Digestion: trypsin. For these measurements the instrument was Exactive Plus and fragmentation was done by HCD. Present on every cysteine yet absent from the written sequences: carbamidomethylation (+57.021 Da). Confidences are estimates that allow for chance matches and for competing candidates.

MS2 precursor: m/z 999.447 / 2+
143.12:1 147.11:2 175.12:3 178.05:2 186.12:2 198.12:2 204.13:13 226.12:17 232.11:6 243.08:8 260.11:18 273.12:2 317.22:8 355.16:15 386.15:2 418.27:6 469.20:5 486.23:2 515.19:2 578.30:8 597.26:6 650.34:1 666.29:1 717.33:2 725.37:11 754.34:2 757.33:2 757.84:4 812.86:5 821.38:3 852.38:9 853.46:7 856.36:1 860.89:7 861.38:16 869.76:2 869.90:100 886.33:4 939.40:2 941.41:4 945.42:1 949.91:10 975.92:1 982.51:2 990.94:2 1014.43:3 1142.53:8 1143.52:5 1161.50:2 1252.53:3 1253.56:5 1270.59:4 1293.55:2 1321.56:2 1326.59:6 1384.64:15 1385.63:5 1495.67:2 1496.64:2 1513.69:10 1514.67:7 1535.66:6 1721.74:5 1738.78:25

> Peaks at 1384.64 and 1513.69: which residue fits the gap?
The residue mass of glutamate (E) is 129.04, which matches the gap of 129.05.

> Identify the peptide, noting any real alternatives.
VCPQENQCEKFCTLGK
Certainty: secure

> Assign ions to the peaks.
y1 (147.11), y2 (204.13), y3 (317.22), y4 (418.27), y5 (578.30), y6 (725.37), y7 (853.46), y8 (982.51), y9 (1142.53), y10 (1270.59), y11 (1384.64), y12 (1513.69), y12^2+ (757.33), y13^2+ (821.38), y14 (1738.78), y14^2+ (869.90), y15^2+ (949.91), b2 (260.11), b7 (856.36), y2-18 (186.12), y10-17 (1253.56), y12-18 (1495.67), y12-17 (1496.64), y13-17^2+ (812.86), y14-17 (1721.74), y14-18^2+ (860.89), y14-17^2+ (861.38), y15-17^2+ (941.41), a2 (232.11), precursor-17^2+ (990.94), PQ-28 internal (198.12), PQ internal (226.12), PQE internal (355.16), CPQ internal (386.15), PQEN internal (469.20), CPQE internal (515.19), PQENQ internal (597.26)

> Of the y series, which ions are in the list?
y1, y2, y3, y4, y5, y6, y7, y8, y9, y10, y11, y12, y13, y14 and y15.

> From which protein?
Sulfide dehydrogenase (Flavoprotein) subunit SudA (Moth_1517, Q2RIB3), residues 91 to 106; number of other genes with the same peptide: 1.

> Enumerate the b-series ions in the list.
b2 and b7.